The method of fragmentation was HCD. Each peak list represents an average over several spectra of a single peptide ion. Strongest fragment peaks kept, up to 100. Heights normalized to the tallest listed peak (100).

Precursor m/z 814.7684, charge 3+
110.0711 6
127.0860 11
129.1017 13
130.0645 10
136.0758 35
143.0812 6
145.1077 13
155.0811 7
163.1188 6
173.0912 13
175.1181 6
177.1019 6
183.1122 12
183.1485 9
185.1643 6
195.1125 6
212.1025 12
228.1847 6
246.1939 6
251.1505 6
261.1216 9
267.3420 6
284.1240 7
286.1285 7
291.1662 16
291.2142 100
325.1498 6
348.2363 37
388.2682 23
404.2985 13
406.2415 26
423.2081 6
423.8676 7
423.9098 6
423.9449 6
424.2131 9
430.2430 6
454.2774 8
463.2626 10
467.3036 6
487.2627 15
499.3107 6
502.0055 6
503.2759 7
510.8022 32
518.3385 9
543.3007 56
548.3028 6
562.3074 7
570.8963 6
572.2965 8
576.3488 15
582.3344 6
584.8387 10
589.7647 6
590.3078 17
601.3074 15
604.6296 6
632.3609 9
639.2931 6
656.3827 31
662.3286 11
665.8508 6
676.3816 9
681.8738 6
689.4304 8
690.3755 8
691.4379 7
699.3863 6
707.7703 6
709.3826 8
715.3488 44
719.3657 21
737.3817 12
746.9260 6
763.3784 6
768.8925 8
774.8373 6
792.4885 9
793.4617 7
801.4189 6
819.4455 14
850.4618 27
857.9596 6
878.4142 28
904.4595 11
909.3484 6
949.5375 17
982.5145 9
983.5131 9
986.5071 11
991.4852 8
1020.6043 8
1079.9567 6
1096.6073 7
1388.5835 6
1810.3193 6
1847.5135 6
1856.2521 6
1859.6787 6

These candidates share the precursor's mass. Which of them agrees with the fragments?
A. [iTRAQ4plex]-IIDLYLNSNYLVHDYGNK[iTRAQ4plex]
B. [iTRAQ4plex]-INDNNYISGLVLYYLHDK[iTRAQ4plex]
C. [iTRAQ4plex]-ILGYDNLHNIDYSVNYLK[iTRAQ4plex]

[iTRAQ4plex]-INDNNYISGLVLYYLHDK[iTRAQ4plex], choice B. A count of matched b and y ions gives 1 for A, 12 for B and 2 for C.

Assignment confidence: almost certain, 99%
Annotated peaks: 110.07 (Imm-H), 136.08 (Imm-Y), 145.11 (cleaved tag), 195.11 (y2-NH3++), 291.21 (y1), 406.24 (y2), 487.26 (b3), 543.30 (y3), 548.30 (y7++), 601.31 (b4), 656.38 (y4), 715.35 (b5), 819.45 (y5), 878.41 (b6), 982.51 (y6), 983.51 (y6 iso1), 991.49 (b7)